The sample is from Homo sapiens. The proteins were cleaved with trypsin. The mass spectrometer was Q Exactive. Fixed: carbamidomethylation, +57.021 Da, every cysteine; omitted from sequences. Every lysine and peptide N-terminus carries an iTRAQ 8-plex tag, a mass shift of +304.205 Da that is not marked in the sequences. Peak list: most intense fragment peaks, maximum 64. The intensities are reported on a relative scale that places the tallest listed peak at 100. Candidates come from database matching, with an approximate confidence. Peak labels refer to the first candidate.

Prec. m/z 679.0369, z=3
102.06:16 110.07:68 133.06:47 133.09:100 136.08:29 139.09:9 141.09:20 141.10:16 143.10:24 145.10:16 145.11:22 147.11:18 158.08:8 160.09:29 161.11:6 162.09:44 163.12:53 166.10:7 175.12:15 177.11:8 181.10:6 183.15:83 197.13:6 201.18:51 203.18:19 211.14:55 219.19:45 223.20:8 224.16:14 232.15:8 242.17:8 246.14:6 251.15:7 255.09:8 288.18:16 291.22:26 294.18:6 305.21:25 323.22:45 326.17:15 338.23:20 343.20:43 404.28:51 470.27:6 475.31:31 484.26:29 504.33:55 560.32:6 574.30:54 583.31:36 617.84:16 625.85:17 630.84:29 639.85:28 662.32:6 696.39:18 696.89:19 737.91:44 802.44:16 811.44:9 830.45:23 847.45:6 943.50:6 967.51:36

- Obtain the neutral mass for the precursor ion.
  Result 2034.089 Da; calc: (m/z − 1.00728) × 3.

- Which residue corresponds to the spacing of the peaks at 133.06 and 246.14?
  It works out to 113.08, which fits leucine or isoleucine (L/I) (residue mass 113.08).

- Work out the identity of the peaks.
  imm(H) 110.07, b8-H2O^2 574.30, b1 404.28, y1 133.06, b11-H2O^2 737.91, y3 343.20, b6 967.51, b8^2 583.31, b2 475.31, b9-H2O^2 630.84, b6^2 484.26, b9^2 639.85, whole tag 305.21, b5 830.45, b10^2 iso1 696.89, b10^2 696.39, b12-H2O^2 802.44, imm(E) 102.06, y3-NH3 326.17, b12^2 811.44, y2 246.14

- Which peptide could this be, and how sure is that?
  VAPEEHPTLLTEAPLN, 99%

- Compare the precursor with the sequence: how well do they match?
  The calculated m/z is 679.0386, so the error is -2.5 ppm.

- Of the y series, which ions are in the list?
  y1, y2 and y3.

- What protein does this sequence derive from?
  Actin, alpha skeletal muscle (ACTA1, P68133), residues 98 to 113 (other genes whose proteins hold it: 3).